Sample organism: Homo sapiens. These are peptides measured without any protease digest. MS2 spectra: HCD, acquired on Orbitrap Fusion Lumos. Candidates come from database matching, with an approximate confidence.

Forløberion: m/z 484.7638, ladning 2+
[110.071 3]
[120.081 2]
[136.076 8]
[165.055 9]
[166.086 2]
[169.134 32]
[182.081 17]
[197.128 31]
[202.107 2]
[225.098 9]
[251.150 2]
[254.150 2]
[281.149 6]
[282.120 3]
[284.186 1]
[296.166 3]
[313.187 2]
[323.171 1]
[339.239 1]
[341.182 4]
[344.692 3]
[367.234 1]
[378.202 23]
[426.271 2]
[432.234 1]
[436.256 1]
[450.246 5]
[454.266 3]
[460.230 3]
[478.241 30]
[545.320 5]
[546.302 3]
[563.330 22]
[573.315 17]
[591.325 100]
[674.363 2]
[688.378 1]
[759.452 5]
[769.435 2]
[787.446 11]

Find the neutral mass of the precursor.
Taking the proton mass 1.00728 off the m/z and then multiplying by 2 gives 967.513 Da.

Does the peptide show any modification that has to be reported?
Nope.

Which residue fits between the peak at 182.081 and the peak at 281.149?
The distance between the peaks is 99.068, which fits the residue mass of valine (V), 99.068.

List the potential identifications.
1. HSGPVIPVY	98%

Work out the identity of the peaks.
110.071  immonium H
136.076  immonium Y
169.134  internal PV-CO
182.081  y1
197.128  internal PV
225.098  b2
254.150  internal GPV
281.149  y2
282.120  b3
296.166  b6^2
341.182  internal SGPV
344.692  b7^2
367.234  internal GPVI
378.202  y3
450.246  a5
460.230  b5-H2O
478.241  b5
563.330  a6
573.315  b6-H2O
591.325  b6
688.378  b7
759.452  a8
769.435  b8-H2O
787.446  b8

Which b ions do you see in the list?
b2, b3, b5, b6, b7 and b8.

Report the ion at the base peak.
Peak m/z 591.325 -> b6: the first 6 residues (HSGPVI), charge 1+.

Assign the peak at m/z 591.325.
That's b6 at m/z 591.325, in other words the first 6 residues (HSGPVI), charge 1+.

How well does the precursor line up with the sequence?
Computed m/z 484.7636, giving +0.3 ppm error.